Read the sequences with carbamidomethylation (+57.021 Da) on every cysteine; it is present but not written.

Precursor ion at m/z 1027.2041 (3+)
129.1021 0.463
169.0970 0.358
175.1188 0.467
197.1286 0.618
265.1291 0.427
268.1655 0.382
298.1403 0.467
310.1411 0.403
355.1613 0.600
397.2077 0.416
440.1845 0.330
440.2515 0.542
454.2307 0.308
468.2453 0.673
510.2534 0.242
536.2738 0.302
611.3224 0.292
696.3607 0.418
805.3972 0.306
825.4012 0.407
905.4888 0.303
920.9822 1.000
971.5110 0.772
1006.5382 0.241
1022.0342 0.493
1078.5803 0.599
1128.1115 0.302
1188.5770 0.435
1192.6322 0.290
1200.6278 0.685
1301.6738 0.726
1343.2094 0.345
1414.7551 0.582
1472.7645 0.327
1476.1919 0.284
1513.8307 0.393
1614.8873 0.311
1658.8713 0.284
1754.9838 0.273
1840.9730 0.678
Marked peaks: 169.0970 [internal-PA] | 175.1188 [y1] | 197.1286 [b2] | 268.1655 [b3] | 298.1403 [internal-PAE] | 355.1613 [internal-PAEG] | 397.2077 [b4] | 454.2307 [b5] | 468.2453 [internal-PAEGL] | 696.3607 [b7] | 825.4012 [b8] | 905.4888 [y7] | 920.9822 [y16^2] | 971.5110 [y17^2] | 1006.5382 [y8] | 1022.0342 [y18^2] | 1078.5803 [y19^2] | 1128.1115 [y20^2] | 1192.6322 [y21^2] | 1200.6278 [y10] | 1301.6738 [y11] | 1414.7551 [y12] | 1513.8307 [y13] | 1614.8873 [y14] | 1840.9730 [y16]
Interpretation: VPAEGLEEVLTTPETVLTGHTEKICSLR
Conf.: firm
Molecular formula: C133H223N35O46S; Precursor mass error: -0.1 ppm; Matched intensity: 70%; Order not shown by the fragments: V1-P2, L6-E7, P13-E14, G19-H20, E22-L27

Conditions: This sample is of Homo sapiens origin. Conditions of this sample: clinical group: histologically normal; time: fetal; material: ovary; extract: basic reversed-phase peptide fractionation; method: basic reversed-phase fractionation, LTQ Orbitrap Elite; fraction: 19. Protease used: trypsin. MS2 fragmentation method: HCD.